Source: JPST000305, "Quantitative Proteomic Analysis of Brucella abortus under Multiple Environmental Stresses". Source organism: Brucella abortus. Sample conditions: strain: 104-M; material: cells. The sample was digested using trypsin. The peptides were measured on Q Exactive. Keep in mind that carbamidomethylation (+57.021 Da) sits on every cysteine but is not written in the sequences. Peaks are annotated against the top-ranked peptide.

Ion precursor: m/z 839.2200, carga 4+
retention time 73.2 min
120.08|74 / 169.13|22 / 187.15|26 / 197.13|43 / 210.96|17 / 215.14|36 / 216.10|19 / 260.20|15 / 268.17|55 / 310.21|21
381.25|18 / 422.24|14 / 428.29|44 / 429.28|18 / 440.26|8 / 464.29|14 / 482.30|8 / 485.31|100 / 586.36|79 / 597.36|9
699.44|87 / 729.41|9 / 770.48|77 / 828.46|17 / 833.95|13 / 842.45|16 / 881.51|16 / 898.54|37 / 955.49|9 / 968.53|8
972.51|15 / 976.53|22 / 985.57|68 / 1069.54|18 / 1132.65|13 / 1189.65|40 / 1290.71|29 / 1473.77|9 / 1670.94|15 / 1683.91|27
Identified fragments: 260.20 [y2 +LK], 428.29 [y4 +PA], 485.31 [y5 +G], 586.36 [y6 +T], 699.44 [y7 +L], 770.48 [y8 +A], 898.54 [y9 +Q], 985.57 [y10 +S], 1132.65 [y11 +F], 1189.65 [y12 +G], 1290.71 [y13 +T], 1670.94 [y17], 215.14 [b2 +LT], 429.28 [b4 +LT], 729.41 [b7 +SVN], 1473.77 [b13], 1683.91 [b15 +PI], 842.45 [b15^2], 881.51 [y9-NH3], 197.13 [b2-H2O], 310.21 [b3-H2O], 597.36 [b6-H2O], 833.95 [b15-NH3^2], 187.15 [a2], 216.10 [internal SQ], 268.17 [internal PVA], 381.25 [internal IPVA], 422.24 [internal PNPI], 482.30 [internal PVALT], 120.08 [imm(F)]
Assignment: LTLTSVNYQNKPNPIPVALTGFSQALTGPALK (prob. 99%)
Cleavages seen: 16 of 31
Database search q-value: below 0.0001
Source protein: Invasion associated locus B family protein (BruAb2_0649, Q577X4)
Location: 136-167
Stretches of unproven order: L1-T2, L3-T4, S5-N7, Y8-N13, P14-I15, P16-L19, P29-A30, L31-K32